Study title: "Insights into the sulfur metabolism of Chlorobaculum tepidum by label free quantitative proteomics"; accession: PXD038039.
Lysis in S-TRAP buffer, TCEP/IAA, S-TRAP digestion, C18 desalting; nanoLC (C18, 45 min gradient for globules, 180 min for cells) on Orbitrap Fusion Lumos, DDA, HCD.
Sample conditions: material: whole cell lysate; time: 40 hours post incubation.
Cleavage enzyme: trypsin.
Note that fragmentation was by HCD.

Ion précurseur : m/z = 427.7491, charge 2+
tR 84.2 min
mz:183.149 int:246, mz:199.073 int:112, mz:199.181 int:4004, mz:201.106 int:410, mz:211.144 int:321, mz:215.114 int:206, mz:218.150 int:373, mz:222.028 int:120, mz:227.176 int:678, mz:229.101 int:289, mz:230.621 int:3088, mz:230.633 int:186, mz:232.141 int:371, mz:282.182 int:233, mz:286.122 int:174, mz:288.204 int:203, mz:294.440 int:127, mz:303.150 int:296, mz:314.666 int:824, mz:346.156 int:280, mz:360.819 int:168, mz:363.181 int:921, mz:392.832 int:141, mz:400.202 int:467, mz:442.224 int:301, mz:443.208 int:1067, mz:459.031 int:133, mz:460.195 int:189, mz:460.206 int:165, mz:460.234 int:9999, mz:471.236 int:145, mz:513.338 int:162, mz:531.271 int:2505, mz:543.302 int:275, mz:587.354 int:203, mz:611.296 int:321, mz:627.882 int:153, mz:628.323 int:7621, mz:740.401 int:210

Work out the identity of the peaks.
232.141	y2 +GR
363.181	y3 +M
460.234	y4 +P
230.621	y4++
531.271	y5 +A
628.323	y6 +P
314.666	y6++
227.176	b2 +LL
215.114	y2-NH3
346.156	y3-NH3
442.224	y4-H2O
443.208	y4-NH3
611.296	y6-NH3
199.181	a2
183.149	internal LP-CO
201.106	internal PM-CO
211.144	internal LP
229.101	internal PM
282.182	internal LPA
286.122	internal PMG

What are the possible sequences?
{"LLPAPMGR": 0.99}

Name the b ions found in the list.
b2.

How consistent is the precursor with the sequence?
By calculation the m/z is 427.7495, which means an error of -0.9 ppm.

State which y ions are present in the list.
y2, y3, y4, y5 and y6.

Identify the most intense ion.
That peak, m/z 460.234, is y4: the last 4 residues (PMGR), charge 1+.